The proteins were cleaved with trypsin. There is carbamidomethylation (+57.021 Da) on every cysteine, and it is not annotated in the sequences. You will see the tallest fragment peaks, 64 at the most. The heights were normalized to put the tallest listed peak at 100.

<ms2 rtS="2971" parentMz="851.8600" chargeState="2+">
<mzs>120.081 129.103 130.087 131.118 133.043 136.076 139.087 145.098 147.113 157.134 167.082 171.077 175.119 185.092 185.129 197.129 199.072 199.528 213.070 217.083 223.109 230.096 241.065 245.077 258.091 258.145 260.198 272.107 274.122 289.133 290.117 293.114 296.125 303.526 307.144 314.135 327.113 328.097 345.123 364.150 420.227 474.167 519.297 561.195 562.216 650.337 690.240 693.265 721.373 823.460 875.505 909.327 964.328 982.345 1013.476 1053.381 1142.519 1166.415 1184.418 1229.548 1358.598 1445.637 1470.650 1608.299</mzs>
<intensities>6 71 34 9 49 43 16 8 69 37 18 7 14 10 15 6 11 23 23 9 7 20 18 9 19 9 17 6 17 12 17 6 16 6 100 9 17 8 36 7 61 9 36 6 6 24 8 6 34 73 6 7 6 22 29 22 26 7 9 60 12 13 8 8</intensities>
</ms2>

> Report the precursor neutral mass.
That works out to 1701.705 Da: (m/z − 1.00728) × 2.

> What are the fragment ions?
147.11 = y(1) +K, 307.14 = y(2) +C, 420.23 = y(3) +L, 519.30 = y(4) +V, 650.34 = y(5) +M, 721.37 = y(6) +A, 1013.48 = y(8) +YE, 1142.52 = y(9) +E, 1229.55 = y(10) +S, 1358.60 = y(11) +E, 1445.64 = y(12) +S, 258.09 = b(2) +CP, 345.12 = b(3) +S, 474.17 = b(4) +E, 561.20 = b(5) +S, 690.24 = b(6) +E, 982.35 = b(8) +YE, 1053.38 = b(9) +A, 1184.42 = b(10) +M, 129.10 = y(1)-H2O, 130.09 = y(1)-NH3, 289.13 = y(2)-H2O, 290.12 = y(2)-NH3, 327.11 = b(3)-H2O, 964.33 = b(8)-H2O, 1166.42 = b(10)-H2O, 133.04 = a(1), 230.10 = a(2), 167.08 = internal-PS-H2O, 185.09 = internal-PS, 199.07 = internal-SE-H2O, 217.08 = internal-SE, 274.12 = internal-LC, 293.11 = internal-EY, 296.13 = internal-PSE-H2O, 314.14 = internal-PSE, 364.15 = internal-YEA, 136.08 = Imm-Y

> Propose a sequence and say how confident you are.
#1 CPSESEYEAMVLCK - near certain, 99%

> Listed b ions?
b2, b3, b4, b5, b6, b8, b9 and b10.

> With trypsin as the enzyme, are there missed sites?
Zero.